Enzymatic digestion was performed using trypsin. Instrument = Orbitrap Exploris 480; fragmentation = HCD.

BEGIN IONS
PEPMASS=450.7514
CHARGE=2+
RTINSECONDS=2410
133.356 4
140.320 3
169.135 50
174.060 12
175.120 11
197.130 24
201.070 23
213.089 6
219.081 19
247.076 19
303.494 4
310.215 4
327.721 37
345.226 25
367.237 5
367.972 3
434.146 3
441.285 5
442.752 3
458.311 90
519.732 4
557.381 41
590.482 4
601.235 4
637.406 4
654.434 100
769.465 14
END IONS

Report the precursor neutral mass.
899.488 Da, calculated as (m/z − 1.00728) × 2.

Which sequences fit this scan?
1) MDPVLGIR 99%

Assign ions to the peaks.
654.434 (y6) | 458.311 (y4) | 169.135 (int. PV-CO) | 557.381 (y5) | 327.721 (y6++) | 345.226 (y3) | 197.130 (int. PV) | 219.081 (a2) | 247.076 (b2) | 769.465 (y7) | 175.120 (y1) | 213.089 (int. DP) | 367.237 (int. PVLG) | 441.285 (y4-NH3) | 310.215 (int. PVL) | 637.406 (y6-NH3)

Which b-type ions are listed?
b2.

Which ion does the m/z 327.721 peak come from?
mz=327.721; ion=y6++; description=the last 6 residues (PVLGIR), charge 2+